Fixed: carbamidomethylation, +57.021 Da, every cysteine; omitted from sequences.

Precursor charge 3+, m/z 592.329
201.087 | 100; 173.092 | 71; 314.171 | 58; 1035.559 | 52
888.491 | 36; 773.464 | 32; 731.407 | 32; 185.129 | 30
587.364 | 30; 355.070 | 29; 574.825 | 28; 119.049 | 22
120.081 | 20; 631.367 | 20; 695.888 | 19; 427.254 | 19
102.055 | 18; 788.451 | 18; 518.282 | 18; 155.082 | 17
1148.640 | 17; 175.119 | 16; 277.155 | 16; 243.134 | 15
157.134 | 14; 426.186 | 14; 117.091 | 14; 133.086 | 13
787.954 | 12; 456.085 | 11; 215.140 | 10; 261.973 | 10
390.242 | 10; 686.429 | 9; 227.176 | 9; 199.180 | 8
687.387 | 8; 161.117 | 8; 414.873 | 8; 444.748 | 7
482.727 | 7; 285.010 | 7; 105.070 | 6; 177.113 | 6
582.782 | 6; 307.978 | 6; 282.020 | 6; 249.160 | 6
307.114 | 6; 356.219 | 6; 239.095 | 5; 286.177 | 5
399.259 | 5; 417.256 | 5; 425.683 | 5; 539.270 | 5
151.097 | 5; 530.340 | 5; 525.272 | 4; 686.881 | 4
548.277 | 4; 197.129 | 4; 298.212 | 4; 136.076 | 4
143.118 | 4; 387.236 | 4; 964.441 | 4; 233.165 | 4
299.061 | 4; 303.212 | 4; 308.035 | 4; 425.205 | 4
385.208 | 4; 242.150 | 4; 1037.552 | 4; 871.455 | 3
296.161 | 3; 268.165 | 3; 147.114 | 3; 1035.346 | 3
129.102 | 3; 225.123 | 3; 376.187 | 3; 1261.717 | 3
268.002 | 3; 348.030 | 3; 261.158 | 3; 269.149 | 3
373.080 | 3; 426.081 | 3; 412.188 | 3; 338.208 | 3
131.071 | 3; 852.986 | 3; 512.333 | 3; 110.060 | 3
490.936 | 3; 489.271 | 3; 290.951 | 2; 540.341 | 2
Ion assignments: 175.119 = y1 +R | 303.212 = y2 +K | 417.256 = y3 +N | 530.340 = y4 +L | 587.364 = y5 +G | 686.429 = y6 +V | 773.464 = y7 +S | 387.236 = y7 2+ | 888.491 = y8 +D | 444.748 = y8 2+ | 1035.559 = y9 +F | 518.282 = y9 2+ | 1148.640 = y10 +L | 574.825 = y10 2+ | 1261.717 = y11 +L | 631.367 = y11 2+ | 695.888 = y12 2+ +E | 731.407 = y13 2+ +A | 787.954 = y14 2+ +L | 201.087 = b2 +AE | 314.171 = b3 +L | 385.208 = b4 +A | 512.333 = y4-H2O | 871.455 = y8-NH3 | 686.881 = y12-H2O 2+ | 296.161 = b3-H2O | 173.092 = a2 | 286.177 = a3 | 157.134 = internal LA-CO | 185.129 = internal LA | 199.180 = internal LL-CO | 215.140 = internal EL-CO | 225.123 = internal EL-H2O | 227.176 = internal LL | 233.165 = internal LF-CO | 243.134 = internal EL | 261.158 = internal LF | 338.208 = internal ELL-H2O | 356.219 = internal ELL | 376.187 = internal LFD | 427.254 = internal LAEL | 489.271 = internal LLFD | 102.055 = immonium E | 120.081 = immonium F | 788.451 = y14 2+ 13C
Call: AELAELLFDSVGLNKR 0.99
Monoisotopic mass: 1773.9625 Da
Matched intensity: 69%
Bond coverage: 14 of 15
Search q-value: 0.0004
Species: Burkholderia thailandensis
Neutral mass: 1773.965 Da
Order taken from the database: A1-E2

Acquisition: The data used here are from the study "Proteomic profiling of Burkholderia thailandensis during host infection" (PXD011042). Species listed for the study: Homo sapiens and Burkholderia thailandensis. The study applies BONCAT labelling (azidonorleucine incorporated through an engineered methionyl-tRNA synthetase, then biotin click chemistry and streptavidin enrichment) to Burkholderia thailandensis. It profiles the bacterial proteome during infection of A549 human lung epithelial cells and compares it with bacterial monoculture in LB. Input lysates and enriched eluates were analysed, with three biological replicates per condition for the quantitative comparison. For digestion, trypsin was used. Which instrument? Q Exactive.